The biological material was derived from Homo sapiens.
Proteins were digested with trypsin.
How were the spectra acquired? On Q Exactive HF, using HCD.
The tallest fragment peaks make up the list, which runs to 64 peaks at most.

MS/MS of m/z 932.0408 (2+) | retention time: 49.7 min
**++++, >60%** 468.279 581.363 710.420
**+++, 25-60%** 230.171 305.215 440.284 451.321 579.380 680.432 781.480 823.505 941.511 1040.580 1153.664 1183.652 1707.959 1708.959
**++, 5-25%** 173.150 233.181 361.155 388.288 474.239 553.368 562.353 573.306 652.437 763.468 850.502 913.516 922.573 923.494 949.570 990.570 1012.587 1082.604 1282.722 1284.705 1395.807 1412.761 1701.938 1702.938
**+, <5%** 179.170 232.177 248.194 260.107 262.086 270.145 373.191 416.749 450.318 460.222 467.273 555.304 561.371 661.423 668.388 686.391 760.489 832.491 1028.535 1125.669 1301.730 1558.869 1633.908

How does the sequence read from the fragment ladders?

The 2+ precursor ion, m/z 932.0408, has neutral mass 1862.067 Da.

y ladder as read from the C-terminus, with water plus a proton (19.018) as the base:
y1 451.321: +432.303 = K(+304.21)
y2 579.380: +128.059 = Q
y3 710.420: +131.040 = M
y4 823.505: +113.085 = L/I
y5 922.573: +99.068 = V
y6 1082.604: +160.031 = C(+57.02)
y7 1183.652: +101.048 = T
y8 1282.722: +99.070 = V
y9 1395.807: +113.085 = L/I
Last y -> MH+ (whole peptide): 467.27 = Y with the terminal +304.21

The b series is read from the N-terminus and starts from a proton (1.007):
b1 468.279: +467.272 = Y with the terminal +304.21
b2 581.363: +113.084 = L/I
b3 680.432: +99.069 = V
b4 781.480: +101.048 = T
b5 941.511: +160.031 = C(+57.02)
b6 1040.580: +99.069 = V
b7 1153.664: +113.084 = L/I
b8 1284.705: +131.041 = M
b9 1412.761: +128.056 = Q
From the final b ion to the full peptide (MH+, water subtracted): 432.30 = K(+304.21)

The peptide matched here is [TMTpro]-YIVTC[Carbamidomethyl]VIMQK[TMTpro]; its mass is calculated as 1862.065 Da. These steps cannot tell L from I.

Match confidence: high
Ion assignments: 260.107 = int(C[Carbamidomethyl]V), 262.086 = int(TC[Carbamidomethyl]), 305.215 = cleaved tag, 361.155 = int(VTC[Carbamidomethyl]), 373.191 = int(C[Carbamidomethyl]VI), 440.284 = a1, 451.321 = y1, 460.222 = int(VTC[Carbamidomethyl]V), 468.279 = b1, 474.239 = int(IVTC[Carbamidomethyl]), 553.368 = a2, 561.371 = y2-H2O, 562.353 = y2-NH3, 579.380 = y2, 581.363 = b2, 652.437 = a3, 680.432 = b3, 710.420 = y3, 763.468 = b4-H2O, 781.480 = b4, 823.505 = y4, 913.516 = a5, 922.573 = y5, 923.494 = b5-H2O, 941.511 = b5, 1012.587 = a6, 1040.580 = b6, 1082.604 = y6, 1125.669 = a7, 1153.664 = b7, 1183.652 = y7, 1282.722 = y8, 1284.705 = b8, 1395.807 = y9, 1412.761 = b9